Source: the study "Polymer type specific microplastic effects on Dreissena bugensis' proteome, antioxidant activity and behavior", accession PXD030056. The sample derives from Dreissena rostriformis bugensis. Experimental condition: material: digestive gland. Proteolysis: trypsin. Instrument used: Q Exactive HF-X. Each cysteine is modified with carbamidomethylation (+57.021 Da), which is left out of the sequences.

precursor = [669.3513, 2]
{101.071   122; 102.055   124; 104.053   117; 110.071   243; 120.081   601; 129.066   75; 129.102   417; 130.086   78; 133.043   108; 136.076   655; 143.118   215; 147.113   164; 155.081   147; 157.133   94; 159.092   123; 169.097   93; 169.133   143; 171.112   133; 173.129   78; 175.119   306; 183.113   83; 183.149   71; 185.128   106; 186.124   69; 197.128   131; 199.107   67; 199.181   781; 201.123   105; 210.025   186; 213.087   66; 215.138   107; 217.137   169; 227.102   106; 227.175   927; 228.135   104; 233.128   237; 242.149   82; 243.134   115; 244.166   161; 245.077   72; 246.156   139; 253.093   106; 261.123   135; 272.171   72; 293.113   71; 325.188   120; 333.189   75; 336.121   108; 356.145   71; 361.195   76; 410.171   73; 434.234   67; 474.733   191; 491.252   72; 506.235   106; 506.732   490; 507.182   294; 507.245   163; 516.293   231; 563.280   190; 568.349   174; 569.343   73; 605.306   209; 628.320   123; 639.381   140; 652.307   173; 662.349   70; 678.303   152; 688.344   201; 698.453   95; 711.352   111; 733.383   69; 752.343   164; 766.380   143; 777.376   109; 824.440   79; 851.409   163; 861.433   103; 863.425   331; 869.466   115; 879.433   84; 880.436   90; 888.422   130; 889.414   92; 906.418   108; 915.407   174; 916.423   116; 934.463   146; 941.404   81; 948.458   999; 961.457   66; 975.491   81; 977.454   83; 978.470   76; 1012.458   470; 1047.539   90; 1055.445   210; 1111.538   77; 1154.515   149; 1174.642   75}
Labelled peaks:
175.12,y(1)
605.31,y(5)
752.34,y(6)
915.41,y(7)
1012.46,y(8)
506.73,y(8) 2+
1111.54,y(9)
227.18,b(2)
688.34,y(6)-CH4SO
851.41,y(7)-CH4SO
948.46,y(8)-CH4SO
474.73,y(8)-CH4SO 2+
568.35,b(5)-H2O
199.18,a(2)
102.06,Imm-E
104.05,Imm-M
136.08,Imm-Y
Sequence: LLVPYM(+15.99)MEAVR
Reliability: very likely, 95%
Alternative assignments: LLVPYMM(+15.99)EAVR, long shot, 5%
The site of the modification is ambiguous.
Mods: oxidation on M6 | Monoisotopic mass: 1336.6883 Da | Error: -0.2 ppm | Share of listed intensity explained: 37% | Backbone bonds with an ion: 6 of 10 | Protein match: Hydroxyacyl-coenzyme A dehydrogenase, mitochondrial (DPMN_035721, A0A9D4RN86) | Precursor neutral mass: 1336.688 Da | Residues the ladder does not order: M7-V10
Likely interfering peptide: DHASIQINFAEVDETTGR, 3+, precursor 668.32. Ions: b(2) 253.09, y(3) 333.19, y(4) 434.23, y(5) 563.28, b(6) 652.31, y(6) 678.30, y(7) 777.38, b(8) 879.43, y(8) 906.42, y(9) 977.45